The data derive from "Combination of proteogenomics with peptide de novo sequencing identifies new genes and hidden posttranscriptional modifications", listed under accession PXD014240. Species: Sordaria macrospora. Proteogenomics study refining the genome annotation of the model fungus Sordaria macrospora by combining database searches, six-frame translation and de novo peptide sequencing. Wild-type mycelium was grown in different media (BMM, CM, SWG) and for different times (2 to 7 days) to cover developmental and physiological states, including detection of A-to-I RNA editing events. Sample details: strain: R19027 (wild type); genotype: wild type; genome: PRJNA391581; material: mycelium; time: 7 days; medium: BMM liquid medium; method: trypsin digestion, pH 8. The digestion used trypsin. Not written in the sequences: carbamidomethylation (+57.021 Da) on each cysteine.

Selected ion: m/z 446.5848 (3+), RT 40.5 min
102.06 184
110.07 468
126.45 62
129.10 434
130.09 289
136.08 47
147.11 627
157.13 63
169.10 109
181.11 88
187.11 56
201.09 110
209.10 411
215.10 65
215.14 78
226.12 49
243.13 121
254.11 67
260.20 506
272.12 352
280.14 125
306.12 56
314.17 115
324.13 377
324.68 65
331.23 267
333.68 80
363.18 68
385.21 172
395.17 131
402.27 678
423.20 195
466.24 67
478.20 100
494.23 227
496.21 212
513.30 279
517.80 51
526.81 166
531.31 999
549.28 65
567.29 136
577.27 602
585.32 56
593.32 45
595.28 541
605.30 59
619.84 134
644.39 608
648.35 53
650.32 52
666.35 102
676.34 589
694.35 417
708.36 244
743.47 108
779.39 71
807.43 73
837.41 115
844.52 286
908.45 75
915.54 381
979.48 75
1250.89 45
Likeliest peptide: VDAHATVIEAALK
Confidence in the match: 99%
Alternatives: none
PTMs: none | Elemental formula: C59H100N16O19 | Theoretical neutral mass: 1336.7351 Da | Precursor error: -1.9 ppm | Matched intensity: 84% | Source protein: Importin N-terminal domain-containing protein (SMACR_03497, A0A8S8ZF36) | Residues: 516-528 | Organism: Sordaria macrospora | Measured neutral mass: 1336.733 Da | Order not shown by the fragments: none
Annotation:
ion	m/z
y5	531.31
y4	402.27
y1	147.11
y6	644.39
b6-H2O	577.27
b7-H2O	676.34
b6	595.28
y2	260.20
immonium H	110.07
y1-H2O	129.10
b7	694.35
internal-AH	209.10
y9	915.54
internal-DAH	324.13
internal-EAA	272.12
y1-NH3	130.09
y8	844.52
y5-H2O	513.30
y3	331.23
b5	494.23
b4	423.20
immonium E	102.06
internal-IEAA	385.21
y10(2+)	526.81
y12(2+)	619.84
internal-DAHA	395.17
internal-AHA	280.14
internal-IE	243.13
internal-IEA	314.17
internal-EA	201.09
y7	743.47
internal-AH-CO	181.11
internal-IE-CO	215.14
b8	807.43
internal-EAA-H2O	254.11
a5	466.24
b2	215.10
a2	187.11
y10-H2O(2+)	517.80